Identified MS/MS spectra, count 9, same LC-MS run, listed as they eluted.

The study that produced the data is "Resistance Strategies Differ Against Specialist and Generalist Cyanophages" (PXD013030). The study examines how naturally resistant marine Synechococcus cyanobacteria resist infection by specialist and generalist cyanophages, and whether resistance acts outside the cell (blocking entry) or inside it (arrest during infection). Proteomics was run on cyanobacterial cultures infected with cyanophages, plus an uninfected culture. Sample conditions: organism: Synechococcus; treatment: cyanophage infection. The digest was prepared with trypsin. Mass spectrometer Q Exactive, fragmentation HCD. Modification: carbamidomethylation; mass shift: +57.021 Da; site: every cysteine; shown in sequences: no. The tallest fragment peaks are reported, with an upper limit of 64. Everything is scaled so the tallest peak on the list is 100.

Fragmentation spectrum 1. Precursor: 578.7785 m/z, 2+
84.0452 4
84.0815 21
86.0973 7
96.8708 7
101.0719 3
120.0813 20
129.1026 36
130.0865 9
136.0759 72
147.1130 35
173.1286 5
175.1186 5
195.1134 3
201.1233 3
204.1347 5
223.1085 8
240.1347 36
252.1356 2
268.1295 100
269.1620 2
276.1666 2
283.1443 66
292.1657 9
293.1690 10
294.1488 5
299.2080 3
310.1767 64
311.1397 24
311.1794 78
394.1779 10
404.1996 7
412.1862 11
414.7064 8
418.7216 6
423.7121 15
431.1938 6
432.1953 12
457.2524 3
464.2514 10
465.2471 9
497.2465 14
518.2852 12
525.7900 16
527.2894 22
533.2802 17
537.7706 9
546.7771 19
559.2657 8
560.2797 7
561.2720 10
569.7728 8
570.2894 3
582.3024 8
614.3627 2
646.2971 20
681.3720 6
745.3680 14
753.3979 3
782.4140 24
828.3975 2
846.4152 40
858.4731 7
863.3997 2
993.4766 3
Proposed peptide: YFTVSHQM[+15.9949]K
Probability: 0.99
Assigned peaks: Q-NH3 immonium = 84.0452, K-NH3 immonium = 84.0815, Q immonium = 101.0719, F immonium = 120.0813, y1-H2O = 129.1026, y1-NH3 = 130.0865, Y immonium = 136.0759, y1 = 147.1130, a2 = 283.1443, y2 = 294.1488, b2 = 311.1397, b3-H2O = 394.1779, y3-H2O = 404.1996, b3 = 412.1862, y7-H2O^2 = 414.7064, y7^2 = 423.7121, y8-CH4SO^2 = 465.2471, y8^2 = 497.2465, parent-CH4SO^2 = 546.7771, y4 = 559.2657, parent-H2O^2 = 569.7728, y5-CH4SO = 582.3024, y5 = 646.2971, y6-CH4SO = 681.3720, y6 = 745.3680, y7-CH4SO = 782.4140, y7-H2O = 828.3975, y7 = 846.4152, b7 = 863.3997, y8 = 993.4766

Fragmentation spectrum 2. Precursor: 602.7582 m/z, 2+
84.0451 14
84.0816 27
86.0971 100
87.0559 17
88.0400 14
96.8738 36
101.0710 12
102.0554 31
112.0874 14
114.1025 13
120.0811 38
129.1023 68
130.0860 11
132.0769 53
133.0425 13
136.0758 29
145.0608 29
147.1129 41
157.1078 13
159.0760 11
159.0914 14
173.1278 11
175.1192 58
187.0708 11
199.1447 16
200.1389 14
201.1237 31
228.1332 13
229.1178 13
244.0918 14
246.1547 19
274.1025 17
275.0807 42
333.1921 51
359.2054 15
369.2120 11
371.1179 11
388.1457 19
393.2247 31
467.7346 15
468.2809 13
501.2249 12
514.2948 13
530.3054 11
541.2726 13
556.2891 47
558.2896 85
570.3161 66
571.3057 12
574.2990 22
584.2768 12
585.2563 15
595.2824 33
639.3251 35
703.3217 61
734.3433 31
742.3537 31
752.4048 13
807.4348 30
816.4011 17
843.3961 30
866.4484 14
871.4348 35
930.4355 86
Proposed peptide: NCSTFSDFAR
Probability: 0.99
Assigned peaks: a1 = 87.0559, D immonium = 88.0400, R-NH3 immonium = 112.0874, F immonium = 120.0811, C(cam) immonium = 133.0425, y1-H2O = 157.1078, y1 = 175.1192, y2 = 246.1547, b2 = 275.0807, y3 = 393.2247, y5 = 595.2824, y6 = 742.3537, y7 = 843.3961, y8 = 930.4355

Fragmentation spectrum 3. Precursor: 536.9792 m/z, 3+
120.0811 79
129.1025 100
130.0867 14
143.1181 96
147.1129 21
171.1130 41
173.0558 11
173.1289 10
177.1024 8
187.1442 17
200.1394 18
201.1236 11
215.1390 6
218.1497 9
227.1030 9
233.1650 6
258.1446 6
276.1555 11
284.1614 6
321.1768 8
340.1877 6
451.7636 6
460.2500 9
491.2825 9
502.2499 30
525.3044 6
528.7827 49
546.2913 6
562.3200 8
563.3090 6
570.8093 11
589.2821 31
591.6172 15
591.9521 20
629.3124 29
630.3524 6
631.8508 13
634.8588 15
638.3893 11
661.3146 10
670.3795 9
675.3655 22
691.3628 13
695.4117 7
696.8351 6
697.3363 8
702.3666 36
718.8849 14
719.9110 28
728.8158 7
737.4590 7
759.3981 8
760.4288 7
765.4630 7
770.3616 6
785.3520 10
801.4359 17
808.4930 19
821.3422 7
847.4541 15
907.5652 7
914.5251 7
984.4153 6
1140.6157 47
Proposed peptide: AVVAKPEIVLSPEEK
Probability: 0.99
Assigned peaks: y1-H2O = 129.1025, y1-NH3 = 130.0867, a2 = 143.1181, y1 = 147.1129, b2 = 171.1130, LS-CO internal = 173.1289, AK internal = 200.1394, LS internal = 201.1236, PE internal = 227.1030, y2-H2O = 258.1446, y2 = 276.1555, PEI internal = 340.1877, y4 = 502.2499, y10^2 = 570.8093, y5 = 589.2821, y11^2 = 634.8588, y12^2 = 670.3795, b7 = 695.4117, y6 = 702.3666, y13^2 = 719.9110, y7 = 801.4359, b8 = 808.4930, b9 = 907.5652, y8 = 914.5251, y10 = 1140.6157

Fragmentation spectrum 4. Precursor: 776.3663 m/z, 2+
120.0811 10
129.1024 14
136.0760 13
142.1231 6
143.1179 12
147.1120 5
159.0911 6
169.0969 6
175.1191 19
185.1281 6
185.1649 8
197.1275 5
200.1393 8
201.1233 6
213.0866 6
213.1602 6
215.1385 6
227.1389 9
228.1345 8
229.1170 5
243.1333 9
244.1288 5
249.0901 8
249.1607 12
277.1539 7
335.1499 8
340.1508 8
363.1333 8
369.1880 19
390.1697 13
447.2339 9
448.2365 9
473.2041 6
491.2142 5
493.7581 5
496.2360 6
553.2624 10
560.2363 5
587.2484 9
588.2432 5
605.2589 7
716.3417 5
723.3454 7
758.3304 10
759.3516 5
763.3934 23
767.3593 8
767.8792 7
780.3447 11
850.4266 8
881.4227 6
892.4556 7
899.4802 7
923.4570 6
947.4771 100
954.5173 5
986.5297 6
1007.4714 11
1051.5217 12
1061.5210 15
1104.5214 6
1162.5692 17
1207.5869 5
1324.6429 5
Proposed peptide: LEM[+15.9949]TNPSPFALCR
Probability: 0.99
Assigned peaks: F immonium = 120.0811, y1 = 175.1191, AL internal = 185.1281, a2 = 215.1385, b2 = 243.1333, M[+15.9949]T internal = 249.0901, y2 = 335.1499, M[+15.9949]TN internal = 363.1333, b3 = 390.1697, y3 = 448.2365, b4-H2O = 473.2041, b4 = 491.2142, b5-H2O = 587.2484, b5 = 605.2589, y6 = 763.3934, parent-H2O^2 = 767.3593, y7 = 850.4266, y8 = 947.4771, y9 = 1061.5210, y10 = 1162.5692

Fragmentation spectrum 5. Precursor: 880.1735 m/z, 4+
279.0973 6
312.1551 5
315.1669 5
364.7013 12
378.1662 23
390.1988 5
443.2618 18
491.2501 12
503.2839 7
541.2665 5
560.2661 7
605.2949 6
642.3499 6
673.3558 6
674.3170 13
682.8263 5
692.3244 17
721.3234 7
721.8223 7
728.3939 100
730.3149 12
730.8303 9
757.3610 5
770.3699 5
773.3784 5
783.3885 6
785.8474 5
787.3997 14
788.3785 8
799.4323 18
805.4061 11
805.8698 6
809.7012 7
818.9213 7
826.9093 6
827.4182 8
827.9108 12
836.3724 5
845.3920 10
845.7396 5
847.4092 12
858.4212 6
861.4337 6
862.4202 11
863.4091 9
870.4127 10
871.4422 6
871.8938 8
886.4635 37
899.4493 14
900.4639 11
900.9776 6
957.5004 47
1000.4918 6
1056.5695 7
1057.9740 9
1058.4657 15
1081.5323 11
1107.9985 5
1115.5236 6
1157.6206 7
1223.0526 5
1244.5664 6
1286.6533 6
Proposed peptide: AADPKDTTVTDENTETAATAEVETVASAPTSPAQK
Probability: 0.90
Assigned peaks: AATA internal = 315.1669, y7^2 = 364.7013, y4 = 443.2618, PKDTTV internal = 642.3499, b14-H2O^2 = 721.3234, b14-NH3^2 = 721.8223, y7 = 728.3939, b15-H2O^2 = 785.8474, y8 = 799.4323, b16-H2O^2 = 836.3724, y34^4 = 862.4202, b17-H2O^2 = 871.8938, y9 = 886.4635, b9 = 899.4493, y10 = 957.5004, b10 = 1000.4918, y11 = 1056.5695, b21-H2O^2 = 1057.9740, b21-NH3^2 = 1058.4657, b22-NH3^2 = 1107.9985, b11 = 1115.5236, y12 = 1157.6206, b24-NH3^2 = 1223.0526, b12 = 1244.5664, y13 = 1286.6533

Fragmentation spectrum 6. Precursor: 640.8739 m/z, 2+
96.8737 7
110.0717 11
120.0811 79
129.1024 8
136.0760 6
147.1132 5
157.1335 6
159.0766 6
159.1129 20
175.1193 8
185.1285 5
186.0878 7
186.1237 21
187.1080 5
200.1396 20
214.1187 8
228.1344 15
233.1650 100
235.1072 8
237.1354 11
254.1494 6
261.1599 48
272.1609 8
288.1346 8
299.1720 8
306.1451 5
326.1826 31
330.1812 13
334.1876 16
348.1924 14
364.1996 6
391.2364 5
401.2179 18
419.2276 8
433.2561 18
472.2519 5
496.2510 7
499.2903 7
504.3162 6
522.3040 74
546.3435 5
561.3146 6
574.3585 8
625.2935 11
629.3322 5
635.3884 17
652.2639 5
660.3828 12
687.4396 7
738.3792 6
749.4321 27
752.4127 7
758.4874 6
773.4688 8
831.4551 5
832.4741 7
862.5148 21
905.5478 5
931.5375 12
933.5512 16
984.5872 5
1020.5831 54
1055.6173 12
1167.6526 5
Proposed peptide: LFSALNLPVHVA
Probability: 0.99
Assigned peaks: H immonium = 110.0717, F immonium = 120.0811, AL-CO internal = 157.1335, SA internal = 159.0766, AL internal = 185.1285, LN-CO internal = 200.1396, LN internal = 228.1344, a2 = 233.1650, FS internal = 235.1072, VH internal = 237.1354, SAL-H2O internal = 254.1494, b2 = 261.1599, SAL internal = 272.1609, FSA-H2O internal = 288.1346, ALN internal = 299.1720, FSA internal = 306.1451, y3 = 326.1826, b3-H2O = 330.1812, PVH internal = 334.1876, b3 = 348.1924, a4 = 391.2364, b4-H2O = 401.2179, b4 = 419.2276, PVHV internal = 433.2561, y5 = 522.3040, b6-NH3 = 629.3322, y6 = 635.3884, y7 = 749.4321, y8 = 862.5148, y9 = 933.5512, y10 = 1020.5831, y11 = 1167.6526

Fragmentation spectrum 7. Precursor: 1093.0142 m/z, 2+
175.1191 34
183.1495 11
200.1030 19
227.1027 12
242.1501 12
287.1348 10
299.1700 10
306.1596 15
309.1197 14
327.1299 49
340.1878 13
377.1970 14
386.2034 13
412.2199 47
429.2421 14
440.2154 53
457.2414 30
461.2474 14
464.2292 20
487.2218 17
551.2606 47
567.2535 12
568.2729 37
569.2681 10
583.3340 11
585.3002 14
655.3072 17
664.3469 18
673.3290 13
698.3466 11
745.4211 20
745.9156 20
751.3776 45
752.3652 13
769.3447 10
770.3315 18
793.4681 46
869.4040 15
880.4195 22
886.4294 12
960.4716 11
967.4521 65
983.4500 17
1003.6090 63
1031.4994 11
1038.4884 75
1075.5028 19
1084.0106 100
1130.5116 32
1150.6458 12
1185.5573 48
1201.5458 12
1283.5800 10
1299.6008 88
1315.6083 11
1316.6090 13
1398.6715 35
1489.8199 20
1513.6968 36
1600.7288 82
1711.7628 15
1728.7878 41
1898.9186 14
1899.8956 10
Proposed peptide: QASGLQSDVNFASESLSSAMR
Probability: 0.99
Assigned peaks: y1 = 175.1191, b2 = 200.1030, LQ internal = 242.1501, b3 = 287.1348, GLQ internal = 299.1700, y2 = 306.1596, b4-NH3 = 327.1299, y3 = 377.1970, SGLQ internal = 386.2034, b5-NH3 = 440.2154, b5 = 457.2414, y4 = 464.2292, y5 = 551.2606, b6-NH3 = 568.2729, b6 = 585.3002, b7-NH3 = 655.3072, y6 = 664.3469, y7 = 751.3776, b8-H2O = 769.3447, b8-NH3 = 770.3315, b9-NH3 = 869.4040, y8 = 880.4195, b9 = 886.4294, y9 = 967.4521, b10-NH3 = 983.4500, y10 = 1038.4884, parent-H2O^2 = 1084.0106, b11-NH3 = 1130.5116, y11 = 1185.5573, b12-NH3 = 1201.5458, y12 = 1299.6008, y13 = 1398.6715, y14 = 1513.6968, y15 = 1600.7288, y16-NH3 = 1711.7628, y16 = 1728.7878

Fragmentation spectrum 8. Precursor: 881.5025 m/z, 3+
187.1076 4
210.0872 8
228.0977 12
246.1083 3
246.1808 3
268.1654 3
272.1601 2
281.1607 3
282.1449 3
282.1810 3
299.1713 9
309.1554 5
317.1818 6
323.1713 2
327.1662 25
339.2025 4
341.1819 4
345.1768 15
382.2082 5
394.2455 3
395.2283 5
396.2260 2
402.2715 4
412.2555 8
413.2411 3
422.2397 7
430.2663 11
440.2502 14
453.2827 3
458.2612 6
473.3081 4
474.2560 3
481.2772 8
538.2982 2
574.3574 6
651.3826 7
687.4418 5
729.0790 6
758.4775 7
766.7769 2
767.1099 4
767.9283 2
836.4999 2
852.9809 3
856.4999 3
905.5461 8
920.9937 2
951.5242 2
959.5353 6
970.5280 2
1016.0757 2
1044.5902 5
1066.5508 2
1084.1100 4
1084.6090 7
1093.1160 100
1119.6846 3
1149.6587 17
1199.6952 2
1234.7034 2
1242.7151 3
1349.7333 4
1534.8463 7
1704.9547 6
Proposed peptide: GTSVLPGINVGIGKDDTLFALTAGVVK
Probability: 0.99
Assigned peaks: SV internal = 187.1076, b3-H2O = 228.0977, b3 = 246.1083, y2 = 246.1808, LPG internal = 268.1654, a4 = 317.1818, b4-H2O = 327.1662, b4 = 345.1768, PGIN internal = 382.2082, y4 = 402.2715, a5 = 430.2663, b5-H2O = 440.2502, b5 = 458.2612, y5 = 473.3081, PGINV internal = 481.2772, PGINVG internal = 538.2982, y6 = 574.3574, y7 = 687.4418, y8 = 758.4775, y15^2 = 767.9283, y17^2 = 852.9809, y9 = 905.5461, y19^2 = 959.5353, y20^2 = 1016.0757, y21^2 = 1044.5902, y22-H2O^2 = 1084.1100, y22-NH3^2 = 1084.6090, y22^2 = 1093.1160, y11 = 1119.6846, y23^2 = 1149.6587, y12 = 1234.7034, y25^2 = 1242.7151, y13 = 1349.7333, y15 = 1534.8463, y17 = 1704.9547

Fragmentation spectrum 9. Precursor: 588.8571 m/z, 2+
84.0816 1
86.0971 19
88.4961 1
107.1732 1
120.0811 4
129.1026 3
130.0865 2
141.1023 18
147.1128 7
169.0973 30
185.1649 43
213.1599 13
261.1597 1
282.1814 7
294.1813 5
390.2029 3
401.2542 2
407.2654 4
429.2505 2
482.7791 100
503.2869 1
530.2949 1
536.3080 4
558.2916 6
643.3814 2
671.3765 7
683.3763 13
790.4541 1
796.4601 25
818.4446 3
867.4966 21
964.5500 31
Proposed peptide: LVPALFELFK
Probability: 0.99
Assigned peaks: K-NH3 immonium = 84.0816, L/I immonium = 86.0971, F immonium = 120.0811, y1-H2O = 129.1026, y1-NH3 = 130.0865, PA-CO internal = 141.1023, y1 = 147.1128, PA internal = 169.0973, a2 = 185.1649, b2 = 213.1599, LF internal = 261.1597, PAL internal = 282.1814, y2 = 294.1813, LFE internal = 390.2029, y3 = 407.2654, PALF internal = 429.2505, y8^2 = 482.7791, LFEL internal = 503.2869, y4 = 536.3080, PALFE internal = 558.2916, PALFEL internal = 671.3765, y5 = 683.3763, y6 = 796.4601, y7 = 867.4966, y8 = 964.5500